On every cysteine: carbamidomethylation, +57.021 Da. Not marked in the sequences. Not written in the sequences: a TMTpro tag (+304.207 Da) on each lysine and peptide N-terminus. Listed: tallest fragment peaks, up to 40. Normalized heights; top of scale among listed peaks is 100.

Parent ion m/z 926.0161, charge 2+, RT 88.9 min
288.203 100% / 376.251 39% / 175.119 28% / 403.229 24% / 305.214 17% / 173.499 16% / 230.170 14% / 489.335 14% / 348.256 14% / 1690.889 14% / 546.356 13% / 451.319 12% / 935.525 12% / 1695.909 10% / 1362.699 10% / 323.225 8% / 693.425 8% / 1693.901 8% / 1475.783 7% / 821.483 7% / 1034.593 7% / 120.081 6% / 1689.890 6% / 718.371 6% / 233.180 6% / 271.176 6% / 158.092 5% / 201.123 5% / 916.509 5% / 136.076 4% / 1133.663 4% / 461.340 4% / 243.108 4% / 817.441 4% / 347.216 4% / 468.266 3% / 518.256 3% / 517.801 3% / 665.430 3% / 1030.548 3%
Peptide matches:
1. ALGFQNVVTVDDLR | 0.99
Precursor mass error: -2.5 ppm
Share of listed intensity explained: 77%
From protein: Haloacid dehalogenase like hydrolase domain containing 5 (Hdhd5, D3ZQB6)
Protein's organism: Rattus norvegicus
Neutral mass: 1850.018 Da
Stretches of unproven order: T9-V10
Matched peaks:
m/z 120.081: Imm-F
m/z 158.092: y1-NH3
m/z 175.119: y1
m/z 201.123: int. VT
m/z 243.108: int. QN
m/z 271.176: y2-NH3
m/z 288.203: y2
m/z 305.214: tag ion
m/z 348.256: a1
m/z 376.251: b1
m/z 403.229: y3
m/z 461.340: a2
m/z 489.335: b2
m/z 518.256: y4
m/z 546.356: b3
m/z 665.430: a4
m/z 693.425: b4
m/z 718.371: y6
m/z 817.441: y7
m/z 821.483: b5
m/z 916.509: y8
m/z 935.525: b6
m/z 1030.548: y9
m/z 1034.593: b7
m/z 1133.663: b8
m/z 1362.699: y12
m/z 1475.783: y13

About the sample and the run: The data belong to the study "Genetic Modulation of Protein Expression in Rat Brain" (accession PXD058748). Taxon: Rattus norvegicus. Recorded for this sample: material: whole brain. Cleaved with trypsin. Fragmentation was carried out by HCD, with Orbitrap Fusion as the instrument.